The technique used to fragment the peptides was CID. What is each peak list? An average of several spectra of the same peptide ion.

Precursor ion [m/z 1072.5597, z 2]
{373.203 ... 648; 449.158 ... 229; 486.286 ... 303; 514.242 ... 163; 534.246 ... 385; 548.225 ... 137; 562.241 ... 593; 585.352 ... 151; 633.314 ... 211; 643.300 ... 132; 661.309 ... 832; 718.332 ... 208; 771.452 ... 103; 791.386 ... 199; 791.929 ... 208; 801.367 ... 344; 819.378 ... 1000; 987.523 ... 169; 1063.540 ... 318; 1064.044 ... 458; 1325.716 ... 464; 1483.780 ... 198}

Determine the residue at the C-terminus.
It is lysine (K).

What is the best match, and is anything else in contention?
FDEGIVGTPQLTDSVVLPEK
Estimated confidence: very high, 99%

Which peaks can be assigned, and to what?
373.203: y3, 486.286: y4, 585.352: y5, 771.452: y7, 987.523: y9, 1325.716: y12, 1483.780: y14, 791.929: y15++, 449.158: b4, 562.241: b5, 661.309: b6, 718.332: b7, 819.378: b8, 643.300: b6-H2O, 801.367: b8-H2O, 534.246: a5, 633.314: a6, 791.386: a8, 1063.540: precursor-H2O++, 1064.044: precursor-H2O++ isotope